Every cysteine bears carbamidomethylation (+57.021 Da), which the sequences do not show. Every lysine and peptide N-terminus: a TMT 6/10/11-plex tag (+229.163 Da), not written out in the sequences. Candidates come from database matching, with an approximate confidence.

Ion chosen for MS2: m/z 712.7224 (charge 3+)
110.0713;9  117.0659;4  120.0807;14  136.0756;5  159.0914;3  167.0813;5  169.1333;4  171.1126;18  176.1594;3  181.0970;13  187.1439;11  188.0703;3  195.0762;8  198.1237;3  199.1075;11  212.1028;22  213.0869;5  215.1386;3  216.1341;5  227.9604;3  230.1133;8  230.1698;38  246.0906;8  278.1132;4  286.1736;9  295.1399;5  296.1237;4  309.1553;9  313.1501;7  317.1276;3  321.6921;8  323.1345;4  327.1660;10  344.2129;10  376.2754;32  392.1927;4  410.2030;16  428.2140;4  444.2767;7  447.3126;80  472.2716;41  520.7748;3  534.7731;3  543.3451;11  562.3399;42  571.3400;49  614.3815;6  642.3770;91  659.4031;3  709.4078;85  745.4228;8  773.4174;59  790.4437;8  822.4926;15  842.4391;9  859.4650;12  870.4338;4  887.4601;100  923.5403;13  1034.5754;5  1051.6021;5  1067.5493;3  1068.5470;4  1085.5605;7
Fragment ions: 376.2754 = y1 +K; 447.3126 = y2 +A; 562.3399 = y3 +D; 709.4078 = y4 +F; 822.4926 = y5 +I; 923.5403 = y6 +T; 1051.6021 = y7 +Q; 344.2129 = b1 +N; 472.2716 = b2 +Q; 571.3400 = b3 +V; 642.3770 = b4 +A; 773.4174 = b5 +M; 887.4601 = b6 +N; 1085.5605 = b8 +PT; 1034.5754 = y7-NH3; 870.4338 = b6-NH3; 1067.5493 = b8-H2O; 444.2767 = a2; 543.3451 = a3; 614.3815 = a4; 745.4228 = a5; 859.4650 = a6; 171.1126 = internal-VA; 181.0970 = internal-PT-H2O; 187.1439 = internal-TI-CO; 199.1075 = internal-PT; 212.1028 = internal-NP; 215.1386 = internal-TI; 230.1133 = internal-TQ; 246.0906 = internal-MN; 295.1399 = internal-NPT-H2O; 309.1553 = internal-PTQ-H2O; 313.1501 = internal-NPT; 317.1276 = internal-AMN; 327.1660 = internal-PTQ; 428.2140 = internal-PTQT; 120.0807 = imm F; 230.1698 = tag ion; 1068.5470 = b8-H2O+i
Putative IDs:
#1 NQVAMNPTQTIFDAK, 0.99
Mods: only the fixed ones
Monoisotopic mass: 2135.1451 Da
Mass error: +0.1 ppm
Matched intensity: 87%
Bonds covered: 13 of 14
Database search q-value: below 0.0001
Source protein: Heat shock 70 kDa protein cognate 4 (Hsc70-4, P11147)
Location: 57-71
Measured neutral mass: 2135.145 Da
Residues whose order the peaks leave open: P7-T8

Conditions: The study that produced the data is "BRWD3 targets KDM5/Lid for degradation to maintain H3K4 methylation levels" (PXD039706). The biological material was derived from Drosophila melanogaster. Conditions of this sample: material: embryos; time: 18-24 h after egg laying; extract: anti-HA immunoprecipitation; mixed conditions: BRWD3-HA IP and Oregon-R control IP, 3 replicates each. Enzyme: trypsin. MS instrument: Orbitrap Fusion | fragmentation: HCD.